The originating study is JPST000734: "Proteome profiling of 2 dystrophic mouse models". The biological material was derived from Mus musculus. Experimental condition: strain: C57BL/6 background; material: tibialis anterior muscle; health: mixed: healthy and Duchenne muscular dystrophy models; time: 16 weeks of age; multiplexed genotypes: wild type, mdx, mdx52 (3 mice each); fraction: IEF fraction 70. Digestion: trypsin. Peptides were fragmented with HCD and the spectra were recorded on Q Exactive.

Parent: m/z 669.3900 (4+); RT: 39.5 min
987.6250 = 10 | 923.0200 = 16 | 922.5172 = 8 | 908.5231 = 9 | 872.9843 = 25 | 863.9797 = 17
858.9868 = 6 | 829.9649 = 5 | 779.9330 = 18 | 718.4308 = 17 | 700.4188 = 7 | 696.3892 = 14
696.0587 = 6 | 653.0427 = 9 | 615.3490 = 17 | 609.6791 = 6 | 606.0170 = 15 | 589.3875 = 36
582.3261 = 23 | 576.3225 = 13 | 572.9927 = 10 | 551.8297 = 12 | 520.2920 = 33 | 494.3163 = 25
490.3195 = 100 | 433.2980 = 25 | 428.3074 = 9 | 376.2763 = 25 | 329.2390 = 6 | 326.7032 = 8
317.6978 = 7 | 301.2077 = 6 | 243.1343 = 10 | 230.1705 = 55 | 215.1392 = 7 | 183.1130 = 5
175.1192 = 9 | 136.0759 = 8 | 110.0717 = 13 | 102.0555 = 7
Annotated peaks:
mz,ion
102.0555,Imm-E
215.1392,internal-TL
230.1705,whole tag
243.1343,internal-LE
301.2077,b1+
376.2763,y1+
433.2980,y2+
490.3195,y3+
494.3163,b5++
520.2920,b10+++
551.8297,b6++
582.3261,b12+++
589.3875,y4+
615.3490,b13+++
653.0427,b14+++
696.0587,b15+++
696.3892,b15+++ M+1
700.4188,y5-H2O+
718.4308,y5+
779.9330,b10++
863.9797,b12-H2O++
872.9843,b12++
922.5172,b13++
923.0200,b13++ M+1
987.6250,b5+
Putative peptide: [+229.1629]-ATLK[+229.1629]DDRGQDVSVLEVGGK[+229.1629] (99%)
Mass error: +1.5 ppm
Source protein: Myomesin 2 (Myom2, Q14BI5)
Protein positions: 1200-1218
Organism: Mus musculus